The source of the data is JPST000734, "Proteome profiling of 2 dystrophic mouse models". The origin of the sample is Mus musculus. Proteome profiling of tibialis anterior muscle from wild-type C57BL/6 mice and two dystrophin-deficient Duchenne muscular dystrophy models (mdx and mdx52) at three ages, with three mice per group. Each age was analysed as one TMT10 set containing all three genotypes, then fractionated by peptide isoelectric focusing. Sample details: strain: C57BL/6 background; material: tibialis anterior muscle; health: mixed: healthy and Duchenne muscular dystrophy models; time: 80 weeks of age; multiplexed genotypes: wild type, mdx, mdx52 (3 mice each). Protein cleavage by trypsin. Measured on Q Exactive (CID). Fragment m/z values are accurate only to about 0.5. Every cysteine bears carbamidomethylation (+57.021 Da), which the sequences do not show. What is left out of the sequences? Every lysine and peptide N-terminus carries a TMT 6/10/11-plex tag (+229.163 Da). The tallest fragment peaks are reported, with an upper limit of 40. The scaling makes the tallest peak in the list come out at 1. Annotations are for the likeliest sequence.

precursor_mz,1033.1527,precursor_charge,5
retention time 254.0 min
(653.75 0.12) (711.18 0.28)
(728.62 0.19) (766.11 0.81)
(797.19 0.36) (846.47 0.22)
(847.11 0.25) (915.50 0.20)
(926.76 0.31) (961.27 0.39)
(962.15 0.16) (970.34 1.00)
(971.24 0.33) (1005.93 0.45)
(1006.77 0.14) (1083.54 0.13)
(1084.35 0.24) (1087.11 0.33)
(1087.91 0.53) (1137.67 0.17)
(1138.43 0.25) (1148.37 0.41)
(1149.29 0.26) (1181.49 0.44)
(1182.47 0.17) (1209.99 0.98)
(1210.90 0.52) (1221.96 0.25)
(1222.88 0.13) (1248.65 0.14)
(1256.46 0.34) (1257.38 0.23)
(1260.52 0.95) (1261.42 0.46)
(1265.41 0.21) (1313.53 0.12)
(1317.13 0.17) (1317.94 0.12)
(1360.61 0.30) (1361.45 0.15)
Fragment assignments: 1260.52 is y19++, 1087.91 is y15++, 1148.37 is b16++, 797.19 is b10++, 926.76 is b12++, 1360.61 is y21++, 711.18 is b8++, 1138.43 is y16++, 1221.96 is b17++, 846.47 is b11++, 1265.41 is b18++, 728.62 is y4+, 1317.13 is y20++, 1083.54 is b15++, 653.75 is b7++
ID: MFIIDKVDGDVCSLNEFSITGSTYAPEGEVLKN[+0.9840]DKPVR
Probability correct: 0.35
Alternatives: MFIIDKVDGDVCSLNEFSITGSTYAPEGEVLKNDKPVR picked at isotope +1 (prob. 0.20); MFIIDKVDGDVCSLN[+0.9840]EFSITGSTYAPEGEVLKNDKPVR (prob. 0.15); anything else (prob. 0.30)
Precursor neutral mass: 5160.727 Da